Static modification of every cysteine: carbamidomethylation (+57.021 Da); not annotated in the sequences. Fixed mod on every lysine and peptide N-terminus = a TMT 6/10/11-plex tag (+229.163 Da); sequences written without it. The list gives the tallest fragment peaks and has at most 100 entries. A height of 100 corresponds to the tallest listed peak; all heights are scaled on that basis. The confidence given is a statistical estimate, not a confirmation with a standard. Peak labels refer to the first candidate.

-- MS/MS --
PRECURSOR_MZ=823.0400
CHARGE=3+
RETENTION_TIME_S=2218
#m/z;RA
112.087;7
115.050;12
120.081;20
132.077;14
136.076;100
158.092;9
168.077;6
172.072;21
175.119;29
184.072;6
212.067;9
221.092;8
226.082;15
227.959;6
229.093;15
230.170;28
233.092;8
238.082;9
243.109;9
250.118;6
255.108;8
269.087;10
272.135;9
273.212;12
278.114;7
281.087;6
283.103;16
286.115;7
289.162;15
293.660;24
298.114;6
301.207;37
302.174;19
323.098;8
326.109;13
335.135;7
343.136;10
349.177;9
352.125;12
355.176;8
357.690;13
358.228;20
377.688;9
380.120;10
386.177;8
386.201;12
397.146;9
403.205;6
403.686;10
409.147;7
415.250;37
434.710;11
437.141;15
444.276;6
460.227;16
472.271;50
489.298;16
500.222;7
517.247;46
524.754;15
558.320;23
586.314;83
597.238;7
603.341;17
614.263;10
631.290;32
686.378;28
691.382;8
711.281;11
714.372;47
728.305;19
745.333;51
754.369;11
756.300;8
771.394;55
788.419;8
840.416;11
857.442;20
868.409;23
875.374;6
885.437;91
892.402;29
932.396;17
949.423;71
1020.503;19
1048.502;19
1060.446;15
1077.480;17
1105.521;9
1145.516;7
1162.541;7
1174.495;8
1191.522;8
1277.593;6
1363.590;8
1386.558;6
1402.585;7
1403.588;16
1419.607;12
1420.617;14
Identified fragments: [(136.076, "imm. Y"), (885.437, "b8"), (586.314, "b5"), (949.423, "y9"), (771.394, "b7"), (745.333, "y7"), (472.271, "b4"), (714.372, "b6"), (517.247, "y5"), (415.250, "b3"), (301.207, "b1"), (631.290, "y6"), (175.119, "y1"), (892.402, "y8"), (230.170, "cleaved tag"), (686.378, "a6"), (558.320, "a5"), (868.409, "b8-NH3"), (172.072, "internal GN"), (358.228, "b2"), (120.081, "imm. F"), (857.442, "a8"), (1020.503, "a9"), (1048.502, "b9"), (728.305, "y7-NH3"), (932.396, "y9-NH3"), (1077.480, "y10"), (460.227, "y4"), (229.093, "internal NN"), (289.162, "y2"), (1060.446, "y10-NH3"), (1420.617, "y14 isotope"), (115.050, "internal GG"), (1419.607, "y14"), (273.212, "a1"), (754.369, "b7-NH3"), (343.136, "internal GGNN"), (614.263, "y6-NH3"), (272.135, "y2-NH3"), (158.092, "y1-NH3"), (1105.521, "b10"), (243.109, "internal NQ"), (1191.522, "y11"), (221.092, "internal YG"), (386.177, "y3-NH3"), (1174.495, "y11-NH3"), (1162.541, "b11"), (1402.585, "y14-NH3"), (286.115, "internal GNN"), (278.114, "internal NY"), (500.222, "y5-NH3"), (1145.516, "b11-NH3"), (335.135, "internal GNY"), (112.087, "imm. R-NH3"), (403.205, "y3"), (250.118, "internal NY-CO"), (875.374, "y8-NH3"), (444.276, "a4")]
Ranking:
#1 AGGGNQGNYGGNNQGFNNGGNNR | firm
Precursor error: +0.4 ppm
Intensity explained: 75%
Bond coverage: 22 of 22
Neutral mass: 2466.098 Da
Residues whose order the peaks leave open: none

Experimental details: Sample: Drosophila melanogaster. 18-24 h embryos lysed in NP40 buffer; anti-HA magnetic bead IP; methanol/chloroform precipitation, trypsin digestion, TMT10plex labelling, pooled; MudPIT (C18/SCX) nanoLC-MS/MS with data-dependent HCD on Orbitrap. Recorded for this sample: material: embryos; time: 18-24 h after egg laying; extract: anti-HA immunoprecipitation; mixed conditions: BRWD3-HA IP and Oregon-R control IP, 3 replicates each. Peptides were generated by digestion with trypsin. The spectra come from Orbitrap Fusion, and fragmentation was by HCD.